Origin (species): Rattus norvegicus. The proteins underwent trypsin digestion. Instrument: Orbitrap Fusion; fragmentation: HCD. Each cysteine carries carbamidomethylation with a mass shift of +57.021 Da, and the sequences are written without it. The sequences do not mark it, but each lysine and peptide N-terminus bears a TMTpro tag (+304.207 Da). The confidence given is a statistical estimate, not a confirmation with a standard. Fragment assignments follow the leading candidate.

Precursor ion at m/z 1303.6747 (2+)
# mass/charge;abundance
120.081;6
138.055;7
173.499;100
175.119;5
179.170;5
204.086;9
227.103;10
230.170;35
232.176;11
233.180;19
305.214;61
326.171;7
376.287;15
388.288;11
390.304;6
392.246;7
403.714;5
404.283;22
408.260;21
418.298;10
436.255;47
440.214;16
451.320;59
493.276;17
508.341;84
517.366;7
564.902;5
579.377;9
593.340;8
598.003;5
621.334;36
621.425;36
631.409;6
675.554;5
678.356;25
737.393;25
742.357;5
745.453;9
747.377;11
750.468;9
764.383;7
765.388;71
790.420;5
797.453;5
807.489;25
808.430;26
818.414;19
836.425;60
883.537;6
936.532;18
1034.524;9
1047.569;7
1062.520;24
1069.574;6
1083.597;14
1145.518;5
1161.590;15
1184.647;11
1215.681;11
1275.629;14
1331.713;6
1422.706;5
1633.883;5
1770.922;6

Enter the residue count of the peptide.
19 amino acid residues.

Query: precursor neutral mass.
Computed: 2605.335 Da. Method: (m/z − 1.00728) × 2.

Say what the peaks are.
451.320,y1 +K
508.341,y2 +G
621.425,y3 +I
750.468,y4 +E
807.489,y5 +G
936.532,y6 +E
1083.597,y7 +F
1184.647,y8 +T
1331.713,y9 +F
1770.922,y13
436.255,b1 +M
493.276,b2 +G
621.334,b3 +Q
678.356,b4 +G
765.388,b5 +S
836.425,b6 +A
1062.520,b8 +PE
1161.590,b9 +V
1275.629,b10 +N
1422.706,b11 +F
747.377,b5-H2O
818.414,b6-H2O
408.260,a1
593.340,a3
737.393,a5
808.430,a6
1034.524,a8
227.103,int. PE
326.171,int. PEV
440.214,int. PEVN
120.081,Imm-F
305.214,cleaved tag

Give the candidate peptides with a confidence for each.
MGQGSAPEVNFTFEGEIGK
How sure: firm, 99%
Lower-ranked matches: none